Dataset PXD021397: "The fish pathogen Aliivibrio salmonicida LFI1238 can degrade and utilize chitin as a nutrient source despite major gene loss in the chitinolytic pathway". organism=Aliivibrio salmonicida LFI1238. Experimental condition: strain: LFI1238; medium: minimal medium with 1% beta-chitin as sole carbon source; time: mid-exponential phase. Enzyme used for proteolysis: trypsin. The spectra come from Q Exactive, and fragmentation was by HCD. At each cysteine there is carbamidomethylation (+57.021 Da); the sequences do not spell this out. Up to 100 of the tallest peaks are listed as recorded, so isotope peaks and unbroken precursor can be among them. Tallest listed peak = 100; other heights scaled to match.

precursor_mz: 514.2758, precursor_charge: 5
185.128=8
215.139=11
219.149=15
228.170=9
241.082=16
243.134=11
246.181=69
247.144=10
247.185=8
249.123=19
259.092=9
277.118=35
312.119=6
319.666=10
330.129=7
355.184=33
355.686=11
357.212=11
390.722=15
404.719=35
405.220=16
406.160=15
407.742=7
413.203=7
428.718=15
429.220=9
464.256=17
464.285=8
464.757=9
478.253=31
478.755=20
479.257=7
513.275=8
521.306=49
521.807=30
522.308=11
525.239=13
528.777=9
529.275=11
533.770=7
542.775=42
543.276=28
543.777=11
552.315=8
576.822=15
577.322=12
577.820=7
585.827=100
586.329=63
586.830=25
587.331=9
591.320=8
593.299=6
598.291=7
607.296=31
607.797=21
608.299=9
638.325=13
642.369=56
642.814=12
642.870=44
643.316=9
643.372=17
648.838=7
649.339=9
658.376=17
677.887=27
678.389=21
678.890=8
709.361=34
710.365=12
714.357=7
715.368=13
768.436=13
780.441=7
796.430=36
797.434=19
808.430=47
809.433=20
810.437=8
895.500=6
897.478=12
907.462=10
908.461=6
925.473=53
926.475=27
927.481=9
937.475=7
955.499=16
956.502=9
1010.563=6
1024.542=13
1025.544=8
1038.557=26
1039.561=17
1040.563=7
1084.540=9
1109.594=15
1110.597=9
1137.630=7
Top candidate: SGKDHLAVFEEALENIRPSVEVK
Reliability: 0.99
PTMs: none | Precursor mass error: +1.4 ppm | Bond coverage: 14 of 22 | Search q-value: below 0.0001 | Protein: Small ribosomal subunit protein uS7 (rpsG, B6EPR6) | Position in protein: 54-76 | Species: Aliivibrio salmonicida
What each peak is: LA internal 185.128 | LE-CO internal 215.139 | VF-CO internal 219.149 | y2-H2O 228.170 | EE-H2O internal 241.082 | LE internal 243.134 | y2 246.181 | VF internal 247.144 | y2 isotope 247.185 | FE-CO internal 249.123 | EE internal 259.092 | FE internal 277.118 | EEA-H2O internal 312.119 | b6^2 319.666 | EEA internal 330.129 | b7^2 355.184 | b7^2 isotope 355.686 | y3-H2O 357.212 | b8^2 404.719 | b8^2 isotope 405.220 | FEE internal 406.160 | y7^2 407.742 | PSVE internal 413.203 | y8^2 464.285 | b9^2 478.253 | b9^2 isotope 478.755 | b9^2 2nd isotope 479.257 | ENIR internal 513.275 | y9^2 521.306 | y9^2 isotope 521.807 | y9^2 2nd isotope 522.308 | b5 525.239 | b10-H2O^2 533.770 | b10^2 542.775 | b10^2 isotope 543.276 | b10^2 2nd isotope 543.777 | y10-H2O^2 576.822 | y10-H2O^2 isotope 577.322 | y10-H2O^2 2nd isotope 577.820 | y10^2 585.827 | y10^2 isotope 586.329 | y10^2 2nd isotope 586.830 | y10^2 3rd isotope 587.331 | b11-H2O^2 598.291 | b11^2 607.296 | b11^2 isotope 607.797 | b11^2 2nd isotope 608.299 | b6 638.325 | y11^2 642.369 | b12^2 642.814 | y11^2 isotope 642.870 | b12^2 isotope 643.316 | y11^2 2nd isotope 643.372 | y6 658.376 | y12^2 677.887 | y12^2 isotope 678.389 | y12^2 2nd isotope 678.890 | b7 709.361 | b7 isotope 710.365 | b8 808.430 | b8 isotope 809.433 | b8 2nd isotope 810.437 | b9 955.499 | b9 isotope 956.502 | b10 1084.540